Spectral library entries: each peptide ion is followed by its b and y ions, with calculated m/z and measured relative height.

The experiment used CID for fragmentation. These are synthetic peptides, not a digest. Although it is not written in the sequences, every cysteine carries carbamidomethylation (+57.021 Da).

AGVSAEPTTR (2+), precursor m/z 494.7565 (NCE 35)
175.119:10 [y1] 228.134:145 [b3] 276.167:13 [y2]
302.158:3 [y5^2] 315.166:124 [b4] 337.677:5 [y6^2]
377.214:16 [y3] 381.193:72 [y7^2] 386.203:227 [b5]
430.727:329 [y8^2] 459.238:41 [y9^2] 474.267:999 [y4]
515.246:410 [b6] 603.310:763 [y5] 612.299:11 [b7]
674.347:500 [y6] 713.346:10 [b8] 761.379:896 [y7]
814.394:18 [b9] 860.447:12 [y8] 917.469:4 [y9]

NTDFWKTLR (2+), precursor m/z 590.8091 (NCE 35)
175.119:156 [y1] 216.098:361 [b2] 259.176:18 [y4^2]
288.203:221 [y2] 331.125:225 [b3] 352.216:62 [y5^2]
389.251:786 [y3] 425.750:480 [y6^2] 478.193:203 [b4]
483.264:999 [y7^2] 503.753:10 [b8^2] 517.346:906 [y4]
533.788:935 [y8^2] 664.273:203 [b5] 703.425:927 [y5]
792.367:24 [b6] 850.493:734 [y6] 893.415:56 [b7]
965.520:654 [y7] 1006.499:91 [b8] 1066.568:17 [y8]

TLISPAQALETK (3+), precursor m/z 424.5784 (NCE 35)
147.113:63 [y1] 189.105:18 [y3^2] 215.139:627 [b2]
245.647:33 [y4^2] 248.160:24 [y2] 281.166:82 [y5^2]
328.223:172 [b3] 345.195:144 [y6^2] 377.203:191 [y3]
415.255:999 [b4] 429.240:31 [y8^2] 490.287:173 [y4]
512.308:208 [b5] 529.298:642 [y10^2] 561.324:383 [y5]
583.345:337 [b6] 689.383:134 [y6] 711.404:153 [b7]
760.420:7 [y7] 782.441:188 [b8]

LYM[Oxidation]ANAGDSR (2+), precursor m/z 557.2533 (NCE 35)
175.119:27 [y1] 253.122:1 [y5^2] 262.151:217 [y2]
277.155:165 [b2] 310.143:6 [y6^2] 345.662:7 [y7^2]
377.178:75 [y3] 419.180:525 [y8^2] 424.190:279 [b3]
434.199:478 [y4] 495.227:138 [b4] 500.711:364 [y9^2]
505.237:333 [y5] 609.270:123 [b5] 619.279:409 [y6]
680.307:160 [b6] 690.317:782 [y7] 737.329:23 [b7]
837.352:999 [y8] 852.356:133 [b8] 939.388:16 [b9]
1000.415:22 [y9]

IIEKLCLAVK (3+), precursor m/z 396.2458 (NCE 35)
147.113:51 [y1] 159.113:23 [y3^2] 215.655:27 [y4^2]
227.175:142 [b2] 246.181:29 [y2] 295.670:33 [y5^2]
299.202:24 [b5^2] 317.218:26 [y3] 352.212:51 [y6^2]
356.218:30 [b3] 379.217:227 [b6^2] 416.260:97 [y7^2]
430.302:141 [y4] 480.781:999 [y8^2] 484.313:42 [b4]
520.812:93 [b9^2] 537.323:811 [y9^2] 590.333:23 [y5]
597.397:4 [b5] 703.417:28 [y6] 757.428:22 [b6]
831.512:5 [y7] 870.512:2 [b7] 941.549:3 [b8]
960.555:1 [y8]